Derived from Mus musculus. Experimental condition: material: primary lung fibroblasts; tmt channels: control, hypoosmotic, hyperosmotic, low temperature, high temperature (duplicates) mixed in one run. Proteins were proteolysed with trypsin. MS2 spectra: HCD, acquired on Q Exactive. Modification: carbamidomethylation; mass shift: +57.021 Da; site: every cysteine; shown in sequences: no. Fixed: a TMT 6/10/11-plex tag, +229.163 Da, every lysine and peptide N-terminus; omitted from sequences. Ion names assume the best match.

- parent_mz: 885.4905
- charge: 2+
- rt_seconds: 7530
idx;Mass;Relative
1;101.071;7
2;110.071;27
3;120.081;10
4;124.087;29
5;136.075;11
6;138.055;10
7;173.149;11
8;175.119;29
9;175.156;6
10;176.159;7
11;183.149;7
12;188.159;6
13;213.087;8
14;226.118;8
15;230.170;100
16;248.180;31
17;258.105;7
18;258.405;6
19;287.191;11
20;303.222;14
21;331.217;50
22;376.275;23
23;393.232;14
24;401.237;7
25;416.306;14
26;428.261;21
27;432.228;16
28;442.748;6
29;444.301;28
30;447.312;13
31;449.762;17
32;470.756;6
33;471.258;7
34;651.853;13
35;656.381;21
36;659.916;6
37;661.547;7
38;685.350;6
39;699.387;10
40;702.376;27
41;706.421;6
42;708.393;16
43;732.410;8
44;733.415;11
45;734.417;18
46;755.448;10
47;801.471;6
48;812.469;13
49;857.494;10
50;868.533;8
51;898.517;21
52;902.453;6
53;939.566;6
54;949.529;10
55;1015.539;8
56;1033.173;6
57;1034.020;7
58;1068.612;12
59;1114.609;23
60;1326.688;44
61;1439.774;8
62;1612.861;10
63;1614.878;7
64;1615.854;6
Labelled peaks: 175.119 [y1 +R], 702.376 [y6], 902.453 [y8 +AE], 1015.539 [y9 +L], 1114.609 [y10 +V], 1326.688 [y12 +PD], 1439.774 [y13 +L], 331.217 [b1 +T], 444.301 [b2 +L], 656.381 [b4 +PD], 755.448 [b5 +V], 868.533 [b6 +L], 939.566 [b7 +A], 1068.612 [b8 +E], 685.350 [y6-NH3], 303.222 [a1], 416.306 [a2], 230.170 [cleaved tag]
Peptide: TLPDVLAEPLSTER - secure, 99%
Modified residues: only the fixed ones | Molecular formula: C75[13C]4H133N18[15N]O26 | Theoretical neutral mass: 1768.9774 Da | Error: -6.2 ppm | Backbone bonds with an ion: 8 of 13 | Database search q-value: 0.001 | Source protein: Cobalamin trafficking protein CblD (Mmadhc, Q99LS1) | Residues: 98-111 | Observed mass: 1768.966 Da